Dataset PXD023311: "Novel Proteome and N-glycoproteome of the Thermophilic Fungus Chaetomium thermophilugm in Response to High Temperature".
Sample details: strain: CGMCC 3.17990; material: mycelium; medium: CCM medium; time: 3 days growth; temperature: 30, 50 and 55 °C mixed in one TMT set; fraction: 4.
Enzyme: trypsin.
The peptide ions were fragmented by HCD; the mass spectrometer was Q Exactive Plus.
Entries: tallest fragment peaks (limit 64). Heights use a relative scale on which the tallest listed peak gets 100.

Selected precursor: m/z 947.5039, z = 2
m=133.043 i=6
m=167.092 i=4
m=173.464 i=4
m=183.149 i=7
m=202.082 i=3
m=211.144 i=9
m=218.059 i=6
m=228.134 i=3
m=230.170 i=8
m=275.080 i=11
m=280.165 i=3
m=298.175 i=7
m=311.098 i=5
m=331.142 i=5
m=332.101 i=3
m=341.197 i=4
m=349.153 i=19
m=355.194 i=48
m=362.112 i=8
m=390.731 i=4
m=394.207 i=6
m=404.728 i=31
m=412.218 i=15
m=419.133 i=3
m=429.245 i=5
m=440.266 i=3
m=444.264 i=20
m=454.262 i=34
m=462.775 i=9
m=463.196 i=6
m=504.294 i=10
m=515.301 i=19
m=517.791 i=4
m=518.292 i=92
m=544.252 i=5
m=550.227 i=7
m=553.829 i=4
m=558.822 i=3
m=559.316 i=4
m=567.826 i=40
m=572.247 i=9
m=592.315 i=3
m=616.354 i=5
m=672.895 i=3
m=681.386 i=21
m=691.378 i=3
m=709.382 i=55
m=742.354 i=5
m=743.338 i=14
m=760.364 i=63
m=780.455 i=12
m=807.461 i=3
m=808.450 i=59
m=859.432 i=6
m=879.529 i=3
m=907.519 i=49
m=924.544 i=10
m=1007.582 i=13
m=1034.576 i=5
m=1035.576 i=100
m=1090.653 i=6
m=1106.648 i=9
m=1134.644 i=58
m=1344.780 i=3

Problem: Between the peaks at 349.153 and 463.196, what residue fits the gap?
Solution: The two peaks differ by 114.043; this matches asparagine (N), residue mass 114.043.

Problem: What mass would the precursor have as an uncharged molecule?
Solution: By the relation M = (m/z − 1.00728) × 2, M is 1892.993 Da.

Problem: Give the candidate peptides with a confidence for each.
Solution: (+229.16)-VDAH(+57.02)VVQVPLSNC(+57.02)GL (confidence 90%)

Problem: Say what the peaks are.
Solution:
- 133.043: C(cam) immonium
- 183.149: PL-CO internal
- 202.082: SN internal
- 211.144: PL internal
- 218.059: C(+57.02)G internal
- 228.134: VQ internal
- 230.170: intact tag
- 275.080: NC(+57.02) internal
- 280.165: PLS-H2O internal
- 298.175: PLS internal
- 331.142: y3-H2O
- 332.101: NC(+57.02)G internal
- 349.153: y3
- 362.112: SNC(+57.02) internal
- 412.218: PLSN internal
- 419.133: SNC(+57.02)G internal
- 444.264: b2
- 463.196: y4
- 515.301: b3
- 518.292: b7 2+
- 550.227: y5
- 558.822: b8-H2O 2+
- 559.316: b8-NH3 2+
- 567.826: b8 2+
- 572.247: PLSNC(+57.02) internal
- 616.354: b9 2+
- 672.895: b10 2+
- 681.386: a4
- 709.382: b4
- 742.354: y7-H2O
- 743.338: y7-NH3
- 760.364: y7
- 780.455: a5
- 808.450: b5
- 859.432: y8
- 879.529: a6
- 907.519: b6
- 1007.582: a7
- 1035.576: b7
- 1106.648: a8
- 1134.644: b8
- 1344.780: b10

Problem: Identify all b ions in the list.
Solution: b2, b3, b4, b5, b6, b7, b8, b9 and b10.

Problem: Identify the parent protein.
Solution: Uncharacterized protein (CTHT_0068470, G0SH28, Chaetomium thermophilum), residues 124 to 138.